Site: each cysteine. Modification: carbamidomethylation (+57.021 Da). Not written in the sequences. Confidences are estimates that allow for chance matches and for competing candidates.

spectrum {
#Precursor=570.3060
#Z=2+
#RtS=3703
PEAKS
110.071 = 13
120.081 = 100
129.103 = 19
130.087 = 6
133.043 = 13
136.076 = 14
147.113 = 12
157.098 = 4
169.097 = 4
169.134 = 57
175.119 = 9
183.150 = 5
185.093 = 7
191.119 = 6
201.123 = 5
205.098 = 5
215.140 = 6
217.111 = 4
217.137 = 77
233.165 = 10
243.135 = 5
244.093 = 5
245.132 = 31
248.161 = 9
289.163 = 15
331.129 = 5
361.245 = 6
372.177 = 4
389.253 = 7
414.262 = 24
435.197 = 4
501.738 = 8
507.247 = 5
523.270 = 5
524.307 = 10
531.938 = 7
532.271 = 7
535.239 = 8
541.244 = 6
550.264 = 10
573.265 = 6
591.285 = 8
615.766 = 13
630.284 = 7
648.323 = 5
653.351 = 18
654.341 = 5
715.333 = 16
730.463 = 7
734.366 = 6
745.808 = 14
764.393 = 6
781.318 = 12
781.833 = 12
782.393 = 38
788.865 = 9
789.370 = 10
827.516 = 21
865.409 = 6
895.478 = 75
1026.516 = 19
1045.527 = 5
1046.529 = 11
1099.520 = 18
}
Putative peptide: LMIEEYLTK - confident
PTMs: none
Chemical formula: C52H86N10O16S
Monoisotopic mass: 1138.5944 Da
Explained intensity: 39%
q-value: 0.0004
Species: Mus musculus
Cleavage: one end was not made by the enzyme
Stretches of unproven order: none
Labelled peaks: y1-H2O at 129.103, y1-NH3 at 130.087, immonium Y at 136.076, y1 at 147.113, a2 at 217.137, b2 at 245.132, y2 at 248.161, y3 at 361.245, int(IEE) at 372.177, int(EYLT) at 507.247, y4 at 524.307, int(IEEY) at 535.239, y5 at 653.351, y6 at 782.393, y7 at 895.478, y8 at 1026.516

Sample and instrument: The sample analysed here came from Mus musculus. The sample: material: primary myoblasts; genotype: floxed control (Tnf flox); time: 2 days differentiation; extract: cytoplasmic protein fraction. Protein cleavage by trypsin. Spectra from Orbitrap Exploris 480, fragmentation method HCD.